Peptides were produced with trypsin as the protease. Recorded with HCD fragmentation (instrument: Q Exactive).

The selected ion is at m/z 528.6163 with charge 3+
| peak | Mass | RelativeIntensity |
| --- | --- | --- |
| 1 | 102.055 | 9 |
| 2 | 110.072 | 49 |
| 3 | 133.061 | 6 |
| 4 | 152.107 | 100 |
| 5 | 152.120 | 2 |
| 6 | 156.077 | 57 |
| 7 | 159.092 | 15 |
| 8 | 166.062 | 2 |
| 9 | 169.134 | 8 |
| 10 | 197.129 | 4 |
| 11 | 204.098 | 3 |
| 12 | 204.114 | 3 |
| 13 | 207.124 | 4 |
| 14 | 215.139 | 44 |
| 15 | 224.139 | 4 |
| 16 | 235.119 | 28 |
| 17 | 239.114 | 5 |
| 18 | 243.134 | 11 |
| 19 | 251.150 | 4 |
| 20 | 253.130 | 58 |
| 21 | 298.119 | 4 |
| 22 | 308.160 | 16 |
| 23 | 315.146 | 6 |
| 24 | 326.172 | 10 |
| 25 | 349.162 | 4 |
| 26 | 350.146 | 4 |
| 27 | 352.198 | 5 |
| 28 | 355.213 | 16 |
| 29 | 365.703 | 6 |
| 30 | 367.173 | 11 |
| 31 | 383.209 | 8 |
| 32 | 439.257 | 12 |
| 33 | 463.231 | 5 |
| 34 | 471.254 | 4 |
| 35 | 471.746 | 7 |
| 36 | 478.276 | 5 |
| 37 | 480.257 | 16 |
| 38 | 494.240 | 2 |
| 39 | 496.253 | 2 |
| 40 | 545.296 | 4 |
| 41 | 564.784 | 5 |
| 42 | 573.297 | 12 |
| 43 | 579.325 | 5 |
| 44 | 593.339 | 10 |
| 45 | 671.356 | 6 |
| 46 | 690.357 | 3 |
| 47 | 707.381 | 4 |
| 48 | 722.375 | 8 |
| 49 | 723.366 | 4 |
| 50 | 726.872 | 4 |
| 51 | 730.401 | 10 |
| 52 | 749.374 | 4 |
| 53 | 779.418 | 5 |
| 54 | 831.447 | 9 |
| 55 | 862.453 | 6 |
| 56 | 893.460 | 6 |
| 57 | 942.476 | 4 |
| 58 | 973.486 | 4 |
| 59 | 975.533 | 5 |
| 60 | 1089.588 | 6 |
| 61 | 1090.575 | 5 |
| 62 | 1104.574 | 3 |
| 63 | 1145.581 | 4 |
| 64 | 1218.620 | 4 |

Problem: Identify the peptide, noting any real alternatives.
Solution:
1) LEK(+68.03)WQTHLINPH [90%]

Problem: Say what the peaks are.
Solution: 253.130: y2; 156.077: y1; 110.072: H immonium; 215.139: a2; 235.119: y2-H2O; 480.257: y4; 355.213: K(+68.03)W-CO internal; 308.160: EK(+68.03)-H2O internal; 159.092: W immonium; 439.257: b3; 573.297: y9^2; 243.134: b2; 367.173: y3; 593.339: y5; 326.172: EK(+68.03) internal; 730.401: y6; 831.447: y7; 102.055: E immonium; 383.209: K(+68.03)W internal; 471.746: y8-NH3^2; 365.703: y6^2; 671.356: y10^2; 315.146: WQ internal; 478.276: HLIN internal; 239.114: TH internal; 352.198: THL internal; 463.231: y4-NH3; 564.784: y9-NH3^2; 350.146: y3-NH3; 1145.581: y9; 726.872: y11-H2O^2; 471.254: y8-H2O^2; 973.486: b7-H2O; 349.162: y3-H2O; 251.150: HL internal; 942.476: y8-NH3; 1104.574: b8; 496.253: b7^2

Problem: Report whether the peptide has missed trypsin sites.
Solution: Zero missed sites.

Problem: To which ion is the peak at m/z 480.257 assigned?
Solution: The ion y4 accounts for m/z 480.257: the last 4 residues (INPH), charge 1+.